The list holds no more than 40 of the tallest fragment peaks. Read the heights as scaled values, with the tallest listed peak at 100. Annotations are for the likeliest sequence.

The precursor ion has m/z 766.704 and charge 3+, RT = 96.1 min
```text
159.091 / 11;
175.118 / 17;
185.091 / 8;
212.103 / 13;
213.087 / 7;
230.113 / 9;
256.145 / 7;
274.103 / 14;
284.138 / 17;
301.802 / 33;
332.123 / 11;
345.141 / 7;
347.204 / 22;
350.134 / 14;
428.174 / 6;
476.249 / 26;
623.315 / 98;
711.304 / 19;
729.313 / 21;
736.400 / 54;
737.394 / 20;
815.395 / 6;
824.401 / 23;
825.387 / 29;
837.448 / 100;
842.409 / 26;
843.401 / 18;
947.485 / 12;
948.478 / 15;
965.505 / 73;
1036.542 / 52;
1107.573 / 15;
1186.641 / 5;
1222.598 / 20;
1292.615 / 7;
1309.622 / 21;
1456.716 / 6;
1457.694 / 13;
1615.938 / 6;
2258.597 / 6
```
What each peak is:
  175.118 y_1
  347.204 y_3
  476.249 y_4
  623.315 y_5
  736.400 y_6
  837.448 y_7
  965.505 y_8
  1036.542 y_9
  1107.573 y_10
  1222.598 y_11
  1309.622 y_12
  1456.716 y_13
  230.113 b_2
  729.313 b_6
  842.409 b_7
  947.485 y_8-H2O
  948.478 y_8-NH3
  1292.615 y_12-NH3
  212.103 b_2-H2O
  213.087 b_2-NH3
  428.174 b_4-H2O
  711.304 b_6-H2O
  824.401 b_7-H2O
  825.387 b_7-NH3
  185.091 internal SP
  256.145 internal PW-CO
  274.103 internal SDA
  284.138 internal PW
  332.123 internal FSD-H2O
  345.141 internal SDAA
  350.134 internal FSD
  159.091 immonium W
Sequence: QTESPWLFSDAAQTIFETAR
Conf.: 0.99
Modified residues: none
Formula: C103H152N26O34
Monoisotopic mass: 2297.0964 Da
Intensity explained: 88%
Backbone bonds with an ion: 14 of 19
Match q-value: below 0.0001
Species: Sordaria macrospora
Precursor neutral mass: 2297.090 Da

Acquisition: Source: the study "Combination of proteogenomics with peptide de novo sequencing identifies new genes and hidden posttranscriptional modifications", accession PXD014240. In terms of species, the sample is from Sordaria macrospora. Recorded for this sample: strain: R19027 (wild type); genotype: wild type; genome: PRJNA391581; material: mycelium; time: 7 days; medium: BMM liquid medium; method: trypsin digestion, pH 8. Digestion was done with trypsin.